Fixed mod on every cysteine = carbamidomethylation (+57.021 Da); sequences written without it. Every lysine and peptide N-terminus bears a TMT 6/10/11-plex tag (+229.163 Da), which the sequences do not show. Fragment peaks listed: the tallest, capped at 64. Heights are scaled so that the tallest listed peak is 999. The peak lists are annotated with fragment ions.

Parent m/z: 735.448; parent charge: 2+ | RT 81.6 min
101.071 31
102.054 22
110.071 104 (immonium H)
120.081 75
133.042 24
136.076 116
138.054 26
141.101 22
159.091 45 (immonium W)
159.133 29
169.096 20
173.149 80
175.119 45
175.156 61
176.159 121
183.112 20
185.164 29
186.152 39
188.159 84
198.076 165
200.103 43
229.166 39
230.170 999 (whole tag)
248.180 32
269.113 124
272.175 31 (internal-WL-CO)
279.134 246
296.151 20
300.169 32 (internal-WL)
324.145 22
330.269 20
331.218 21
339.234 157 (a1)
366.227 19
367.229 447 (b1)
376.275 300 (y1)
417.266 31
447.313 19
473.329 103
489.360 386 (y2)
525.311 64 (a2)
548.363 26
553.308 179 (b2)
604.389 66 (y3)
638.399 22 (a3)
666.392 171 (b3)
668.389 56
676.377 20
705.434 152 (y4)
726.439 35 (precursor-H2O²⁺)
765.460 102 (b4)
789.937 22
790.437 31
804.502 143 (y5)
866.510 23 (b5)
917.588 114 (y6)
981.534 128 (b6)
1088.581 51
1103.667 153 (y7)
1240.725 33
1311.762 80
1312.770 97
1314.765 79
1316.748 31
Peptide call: HWLVTDIK - firm, 99%
PTMs: only the fixed ones
Theoretical neutral mass: 1468.8808 Da
Cleavages seen: 7 of 7
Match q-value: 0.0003
Precursor neutral mass: 1468.881 Da

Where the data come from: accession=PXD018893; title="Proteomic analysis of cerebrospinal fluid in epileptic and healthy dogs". The material is from Canis lupus familiaris. The sample: material: cerebrospinal fluid. The peptides come from proteins digested with trypsin. These spectra were measured on Q Exactive Plus.